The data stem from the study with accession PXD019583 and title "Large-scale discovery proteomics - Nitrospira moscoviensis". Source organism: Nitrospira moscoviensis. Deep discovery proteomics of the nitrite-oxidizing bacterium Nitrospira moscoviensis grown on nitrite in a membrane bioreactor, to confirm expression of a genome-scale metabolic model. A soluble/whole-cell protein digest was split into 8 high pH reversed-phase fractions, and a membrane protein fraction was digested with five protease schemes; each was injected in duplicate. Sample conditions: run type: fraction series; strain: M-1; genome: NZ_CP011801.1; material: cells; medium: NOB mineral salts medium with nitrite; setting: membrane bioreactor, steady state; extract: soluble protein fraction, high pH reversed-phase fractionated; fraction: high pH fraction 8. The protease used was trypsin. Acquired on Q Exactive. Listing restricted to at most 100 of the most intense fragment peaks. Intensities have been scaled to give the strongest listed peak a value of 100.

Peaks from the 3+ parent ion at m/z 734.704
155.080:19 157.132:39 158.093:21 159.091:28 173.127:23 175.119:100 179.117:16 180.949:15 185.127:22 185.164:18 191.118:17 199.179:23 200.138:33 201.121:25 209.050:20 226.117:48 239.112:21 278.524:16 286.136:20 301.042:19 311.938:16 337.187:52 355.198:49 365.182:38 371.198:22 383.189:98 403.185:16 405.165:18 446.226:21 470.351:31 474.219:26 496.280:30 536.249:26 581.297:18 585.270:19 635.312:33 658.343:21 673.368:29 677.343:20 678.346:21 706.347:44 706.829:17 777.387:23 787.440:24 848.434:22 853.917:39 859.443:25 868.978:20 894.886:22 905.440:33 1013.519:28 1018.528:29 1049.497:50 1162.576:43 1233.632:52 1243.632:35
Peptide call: [Gln->pyro-Glu]-QATVIAAGHHALSNAAAVMTER, probability 0.99
Share of listed intensity explained: 50%
From protein: Glutamine-dependent NAD(+) synthetase (nadE, A0A0K2G9R3)
Protein's organism: Nitrospira moscoviensis
Observed mass: 2201.090 Da
Ions assigned: a2 = 155.080, internal IA-CO = 157.132, y1-NH3 = 158.093, internal TV-CO = 173.127, y1 = 175.119, internal IA = 185.127, internal TV = 201.121, a4 = 355.198, b4-H2O = 365.182, b4 = 383.189, b5 = 496.280, y4 = 536.249, y5 = 635.312, y13-NH3++ = 677.343, b8-NH3 = 678.346, y6 = 706.347, y7 = 777.387, y8 = 848.434, y17++ = 853.917, y10 = 1049.497, y11 = 1162.576, y12 = 1233.632